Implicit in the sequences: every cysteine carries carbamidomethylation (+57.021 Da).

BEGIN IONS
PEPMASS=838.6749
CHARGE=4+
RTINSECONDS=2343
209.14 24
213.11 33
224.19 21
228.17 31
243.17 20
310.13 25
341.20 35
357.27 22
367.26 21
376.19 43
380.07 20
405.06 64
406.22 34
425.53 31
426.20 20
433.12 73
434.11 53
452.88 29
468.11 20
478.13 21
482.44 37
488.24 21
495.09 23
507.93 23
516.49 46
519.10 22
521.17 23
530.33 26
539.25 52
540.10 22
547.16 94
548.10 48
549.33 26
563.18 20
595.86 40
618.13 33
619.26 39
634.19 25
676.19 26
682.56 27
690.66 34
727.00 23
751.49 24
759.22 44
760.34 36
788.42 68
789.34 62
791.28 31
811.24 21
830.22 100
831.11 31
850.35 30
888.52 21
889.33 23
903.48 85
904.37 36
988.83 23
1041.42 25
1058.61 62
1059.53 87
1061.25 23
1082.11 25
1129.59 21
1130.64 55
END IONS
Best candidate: KLAEGHDVINLGQGNPDQPTPEHIVEEMKR
Confidence: 0.99
Modified residues: none
Formula: C143H231N43O48S
Calculated monoisotopic mass: 3350.6677 Da
Error: +0.8 ppm
Matched intensity: 24%
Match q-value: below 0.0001
Observed mass: 3350.670 Da
Order not fixed by the main ion series: K1-D7, G12-Q13, G14-N15, P16-E22, V25-E26, E27-R30
Annotation:
b(2)-H2O+ 224.19
b(7)++ 376.19
y(7)++ 452.88
b(9)++ 482.44
b(15)+++ 516.49
b(10)++ 539.25
y(4)+ 563.18
b(11)++ 595.86
b(7)+ 751.49
y(20)+++ 759.22
y(6)+ 791.28
b(8)+ 850.35
y(15)++ 903.48
y(17)++ 988.83
y(8)+ 1041.42

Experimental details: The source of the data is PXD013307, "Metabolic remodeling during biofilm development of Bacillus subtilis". Sample origin: Bacillus subtilis subsp. subtilis NCIB 3610 = ATCC 6051 = DSM 10. The sample: strain: NCIB 3610; material: pellicle biofilm cells; time: 32 h. The proteins underwent trypsin digestion. Acquired with HCD fragmentation. Fragment masses are of low resolution, good to about 0.5 m/z.